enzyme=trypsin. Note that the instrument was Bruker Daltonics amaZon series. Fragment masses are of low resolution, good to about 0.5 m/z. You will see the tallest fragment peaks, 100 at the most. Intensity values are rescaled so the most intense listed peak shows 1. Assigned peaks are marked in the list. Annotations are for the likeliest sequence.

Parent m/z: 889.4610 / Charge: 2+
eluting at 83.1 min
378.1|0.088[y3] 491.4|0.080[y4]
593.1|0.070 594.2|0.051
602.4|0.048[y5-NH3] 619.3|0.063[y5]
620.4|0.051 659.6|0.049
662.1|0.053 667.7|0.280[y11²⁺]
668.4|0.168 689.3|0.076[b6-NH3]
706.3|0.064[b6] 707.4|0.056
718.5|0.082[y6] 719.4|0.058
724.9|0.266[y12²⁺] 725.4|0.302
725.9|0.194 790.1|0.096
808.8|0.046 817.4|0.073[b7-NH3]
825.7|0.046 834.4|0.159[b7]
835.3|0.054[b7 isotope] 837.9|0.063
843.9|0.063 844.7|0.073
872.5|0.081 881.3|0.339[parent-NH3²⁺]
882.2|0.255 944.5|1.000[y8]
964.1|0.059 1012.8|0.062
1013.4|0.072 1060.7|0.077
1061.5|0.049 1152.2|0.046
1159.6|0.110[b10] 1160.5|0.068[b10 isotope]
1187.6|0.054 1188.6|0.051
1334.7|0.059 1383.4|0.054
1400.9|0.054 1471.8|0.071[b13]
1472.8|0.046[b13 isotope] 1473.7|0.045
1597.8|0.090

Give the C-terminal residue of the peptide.
Lysine (K).

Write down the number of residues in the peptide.
It contains 15 residues.

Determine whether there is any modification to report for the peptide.
Yes, it is modified: carbamidomethylation on C14.

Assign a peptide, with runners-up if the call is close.
SLEDFNKPEVQIAC[Carbamidomethyl]K, 0.99